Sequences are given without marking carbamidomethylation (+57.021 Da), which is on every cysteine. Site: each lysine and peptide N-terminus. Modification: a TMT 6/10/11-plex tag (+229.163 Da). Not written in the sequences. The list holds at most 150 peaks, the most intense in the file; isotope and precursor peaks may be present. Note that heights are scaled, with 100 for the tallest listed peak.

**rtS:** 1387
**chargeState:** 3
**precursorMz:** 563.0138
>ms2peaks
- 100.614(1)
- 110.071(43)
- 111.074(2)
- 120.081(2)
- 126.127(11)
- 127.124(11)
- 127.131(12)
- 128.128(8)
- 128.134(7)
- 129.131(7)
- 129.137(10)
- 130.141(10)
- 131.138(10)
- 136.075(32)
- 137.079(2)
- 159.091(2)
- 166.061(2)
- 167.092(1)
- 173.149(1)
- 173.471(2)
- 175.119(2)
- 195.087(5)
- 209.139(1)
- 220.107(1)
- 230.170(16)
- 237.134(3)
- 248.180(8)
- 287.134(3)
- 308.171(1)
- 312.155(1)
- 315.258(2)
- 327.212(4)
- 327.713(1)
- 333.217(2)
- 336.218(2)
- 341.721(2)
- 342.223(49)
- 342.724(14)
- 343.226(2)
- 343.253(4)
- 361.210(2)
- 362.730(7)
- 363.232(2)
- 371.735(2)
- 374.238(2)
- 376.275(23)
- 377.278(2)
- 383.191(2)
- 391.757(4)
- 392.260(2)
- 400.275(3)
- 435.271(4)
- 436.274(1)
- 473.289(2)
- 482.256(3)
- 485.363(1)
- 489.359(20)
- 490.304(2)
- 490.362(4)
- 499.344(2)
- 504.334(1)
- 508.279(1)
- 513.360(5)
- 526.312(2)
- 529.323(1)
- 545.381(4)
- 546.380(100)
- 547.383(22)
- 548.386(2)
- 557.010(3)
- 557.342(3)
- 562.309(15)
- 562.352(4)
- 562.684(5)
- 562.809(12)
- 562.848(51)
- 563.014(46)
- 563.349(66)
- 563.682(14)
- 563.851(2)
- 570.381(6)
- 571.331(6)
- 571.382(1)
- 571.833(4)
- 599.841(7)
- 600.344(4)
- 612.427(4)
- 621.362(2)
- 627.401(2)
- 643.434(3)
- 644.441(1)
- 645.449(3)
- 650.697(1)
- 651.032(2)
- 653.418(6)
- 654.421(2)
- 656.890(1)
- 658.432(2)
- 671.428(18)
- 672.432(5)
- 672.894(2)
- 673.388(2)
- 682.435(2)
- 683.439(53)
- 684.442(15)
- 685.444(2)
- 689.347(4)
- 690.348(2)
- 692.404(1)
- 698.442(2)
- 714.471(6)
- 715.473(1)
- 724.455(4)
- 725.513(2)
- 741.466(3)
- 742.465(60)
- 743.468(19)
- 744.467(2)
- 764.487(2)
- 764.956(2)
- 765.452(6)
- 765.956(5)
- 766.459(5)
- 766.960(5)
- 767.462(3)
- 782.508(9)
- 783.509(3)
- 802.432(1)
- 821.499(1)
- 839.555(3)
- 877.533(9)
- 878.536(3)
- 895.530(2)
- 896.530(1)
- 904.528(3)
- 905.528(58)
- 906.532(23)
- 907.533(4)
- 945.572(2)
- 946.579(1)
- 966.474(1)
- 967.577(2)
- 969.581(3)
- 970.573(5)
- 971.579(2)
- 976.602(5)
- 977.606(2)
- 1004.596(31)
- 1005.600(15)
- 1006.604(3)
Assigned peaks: y1 at 376.275 | y2 at 489.359 | y3 at 546.380 | y4 at 683.439 | y4^2 at 342.223 | y5 at 782.508 | y5^2 at 391.757 | y6 at 945.572 | y6^2 at 473.289 | y11^2 at 672.894 | b1 at 343.253 | b2 at 400.275 | b3 at 513.360 | b4 at 570.381 | b5 at 671.428 | b6 at 742.465 | b7 at 905.528 | b8 at 1004.596 | b9^2 at 571.331 | b10^2 at 599.841 | b5-18 at 653.418 | b6-18 at 724.455 | a1 at 315.258 | a3 at 485.363 | a5 at 643.434 | a6 at 714.471 | a7 at 877.533 | a8 at 976.602 | precursor-18^3 at 557.010 | precursor^3 at 563.014 | HG-28 internal at 167.092 | HG internal at 195.087 | VH-28 internal at 209.139 | VH internal at 237.134 | HGL internal at 308.171 | imm H at 110.071 | imm Y at 136.075 | whole tag at 230.170 | reporter at 126.127 | reporter at 127.124 | reporter at 127.131 | reporter at 128.128 | reporter at 128.134 | reporter at 129.131 | reporter at 129.137 | reporter at 130.141 | reporter at 131.138 | imm H iso1 at 111.074 | imm Y iso1 at 137.079 | y4^2 iso1 at 342.724 | y4^2 iso2 at 343.226 | y1 iso1 at 377.278 | y5^2 iso1 at 392.260 | y2 iso1 at 490.362 | y3 iso1 at 547.383 | y3 iso2 at 548.386 | precursor-18^3 iso1 at 557.342 | precursor^3 iso1 at 563.349 | precursor^3 iso2 at 563.682 | b4 iso1 at 571.382 | b9^2 iso1 at 571.833 | b10^2 iso1 at 600.344 | a5 iso1 at 644.441 | b5-18 iso1 at 654.421 | b5 iso1 at 672.432 | y4 iso1 at 684.442 | y4 iso2 at 685.444 | a6 iso1 at 715.473 | b6 iso1 at 743.468 | b6 iso2 at 744.467 | y5 iso1 at 783.509 | a7 iso1 at 878.536 | b7 iso1 at 906.532 | b7 iso2 at 907.533 | y6 iso1 at 946.579 | a8 iso1 at 977.606 | b8 iso1 at 1005.600 | b8 iso2 at 1006.604
Top candidate: LGLGTAYVHGLK, probability 0.99
Mods: only the fixed ones | Molecular formula: C73[13C]8H133N17[15N]2O19 | Monoisotopic mass: 1686.0234 Da | Precursor error: -2.3 ppm | Intensity explained: 80% | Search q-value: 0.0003 | Source protein: Dolichol-phosphate mannosyltransferase subunit 1 (CTHT_0030470, G0S3S5) | Measured neutral mass: 1686.020 Da | Stretches of unproven order: none

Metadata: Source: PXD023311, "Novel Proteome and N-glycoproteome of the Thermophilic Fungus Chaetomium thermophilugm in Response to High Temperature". organism=Thermochaetoides thermophila. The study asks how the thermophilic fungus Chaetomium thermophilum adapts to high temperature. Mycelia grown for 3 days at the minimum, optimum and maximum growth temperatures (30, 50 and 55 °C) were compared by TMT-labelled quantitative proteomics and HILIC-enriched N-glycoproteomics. Recorded for this sample: strain: CGMCC 3.17990; material: mycelium; medium: CCM medium; time: 3 days growth; temperature: 30, 50 and 55 °C mixed in one TMT set; fraction: 13. Proteolytic enzyme: trypsin. Instrument: Q Exactive Plus, HCD.